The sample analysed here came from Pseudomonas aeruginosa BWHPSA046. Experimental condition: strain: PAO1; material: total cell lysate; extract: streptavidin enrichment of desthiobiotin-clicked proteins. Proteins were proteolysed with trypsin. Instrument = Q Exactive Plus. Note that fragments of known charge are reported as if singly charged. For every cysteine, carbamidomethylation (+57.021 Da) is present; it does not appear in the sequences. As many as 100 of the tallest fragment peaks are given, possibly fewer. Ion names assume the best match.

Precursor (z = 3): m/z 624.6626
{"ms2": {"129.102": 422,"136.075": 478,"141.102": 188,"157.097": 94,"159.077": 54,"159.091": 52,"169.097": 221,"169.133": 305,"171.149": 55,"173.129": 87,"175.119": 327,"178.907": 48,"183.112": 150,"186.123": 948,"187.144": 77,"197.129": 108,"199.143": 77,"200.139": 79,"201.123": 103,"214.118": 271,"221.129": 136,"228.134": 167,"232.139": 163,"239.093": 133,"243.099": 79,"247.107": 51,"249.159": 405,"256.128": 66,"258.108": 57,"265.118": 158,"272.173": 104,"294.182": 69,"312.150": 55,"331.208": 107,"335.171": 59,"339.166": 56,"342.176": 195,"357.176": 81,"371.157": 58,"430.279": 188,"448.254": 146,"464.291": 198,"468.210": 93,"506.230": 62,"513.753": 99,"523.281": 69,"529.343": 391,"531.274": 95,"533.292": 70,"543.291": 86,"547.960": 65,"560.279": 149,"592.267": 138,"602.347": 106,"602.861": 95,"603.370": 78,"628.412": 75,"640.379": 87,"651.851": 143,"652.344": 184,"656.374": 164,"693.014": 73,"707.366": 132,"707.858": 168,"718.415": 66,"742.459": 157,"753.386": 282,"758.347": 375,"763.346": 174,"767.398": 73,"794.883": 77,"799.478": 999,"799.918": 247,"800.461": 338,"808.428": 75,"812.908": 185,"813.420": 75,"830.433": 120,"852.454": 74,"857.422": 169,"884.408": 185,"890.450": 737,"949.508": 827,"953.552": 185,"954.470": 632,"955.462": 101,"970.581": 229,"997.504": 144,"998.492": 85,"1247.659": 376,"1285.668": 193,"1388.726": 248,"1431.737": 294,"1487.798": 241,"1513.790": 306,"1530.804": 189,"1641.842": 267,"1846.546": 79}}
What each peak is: a2 at 186.123, y7 at 890.450, imm(Y) at 136.075, y1 at 175.119, y13-NH3 at 1513.790, y12 at 1431.737, y6 at 753.386, b2 at 214.118, y14-NH3 at 1641.842, b3 at 342.176, y11-NH3 at 1285.668, y13 at 1530.804, y5 at 652.344, y12-NH3^2+ at 707.858, y11^2+ at 651.851, y12-H2O^2+ at 707.366, y8^2+ at 531.274, int(QVE) at 357.176, int(EGA) at 258.108, int(QVE-H2O) at 339.166
Potential peptides:
#1 NVQVEGALK(carb)HTSYLNR - 90%
Modified residues: carbamylation on K9
Precursor mass error: +0.5 ppm
Share of listed intensity explained: 30%
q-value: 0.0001
Protein match: Chromosomal replication initiator protein DnaA (dnaA, Q9I7C5)
Residues: 166-181
Species: Pseudomonas aeruginosa
Stretches of unproven order: N1-V2, G6-L8, S12-N15